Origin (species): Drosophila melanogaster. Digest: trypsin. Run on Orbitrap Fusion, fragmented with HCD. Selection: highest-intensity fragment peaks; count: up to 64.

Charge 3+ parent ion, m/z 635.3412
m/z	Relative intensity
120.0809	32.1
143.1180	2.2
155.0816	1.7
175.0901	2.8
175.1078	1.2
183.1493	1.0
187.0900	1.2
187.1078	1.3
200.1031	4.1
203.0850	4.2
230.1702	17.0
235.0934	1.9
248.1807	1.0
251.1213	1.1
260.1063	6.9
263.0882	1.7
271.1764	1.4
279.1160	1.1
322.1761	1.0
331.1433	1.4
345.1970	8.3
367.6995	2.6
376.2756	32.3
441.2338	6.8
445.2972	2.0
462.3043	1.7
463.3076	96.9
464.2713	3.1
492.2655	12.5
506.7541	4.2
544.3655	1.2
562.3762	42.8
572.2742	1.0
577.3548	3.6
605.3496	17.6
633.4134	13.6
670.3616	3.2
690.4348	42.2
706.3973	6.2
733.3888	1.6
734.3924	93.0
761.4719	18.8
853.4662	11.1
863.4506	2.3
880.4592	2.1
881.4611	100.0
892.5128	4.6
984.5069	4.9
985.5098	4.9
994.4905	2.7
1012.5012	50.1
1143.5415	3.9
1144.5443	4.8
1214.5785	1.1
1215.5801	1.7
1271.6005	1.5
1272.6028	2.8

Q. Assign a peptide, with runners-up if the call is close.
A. [TMT6plex]-DFLEFMMAGAVSK[TMT6plex] (99%)

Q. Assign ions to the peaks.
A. 120.0809 = imm(F); 175.0901 = internal MA-CO; 187.1078 = internal VS; 200.1031 = internal AGA; 203.0850 = internal MA; 230.1702 = cleaved tag; 235.0934 = internal MM-CO; 251.1213 = internal FM-CO; 260.1063 = internal MAG; 263.0882 = internal MM; 279.1160 = internal FM; 331.1433 = internal MAGA; 345.1970 = b1; 376.2756 = y1; 445.2972 = y2-H2O; 463.3076 = y2; 464.2713 = a2; 492.2655 = b2; 544.3655 = y3-H2O; 562.3762 = y3; 577.3548 = a3; 605.3496 = b3; 633.4134 = y4; 690.4348 = y5; 706.3973 = a4; 734.3924 = b4; 761.4719 = y6; 853.4662 = a5; 863.4506 = b5-H2O; 881.4611 = b5; 892.5128 = y7; 984.5069 = a6; 985.5098 = a6 M+1; 994.4905 = b6-H2O; 1012.5012 = b6; 1143.5415 = b7; 1144.5443 = b7 M+1; 1214.5785 = b8; 1271.6005 = b9

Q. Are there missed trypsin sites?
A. The peptide contains none.

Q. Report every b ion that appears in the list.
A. b1, b2, b3, b4, b5, b6, b7, b8 and b9.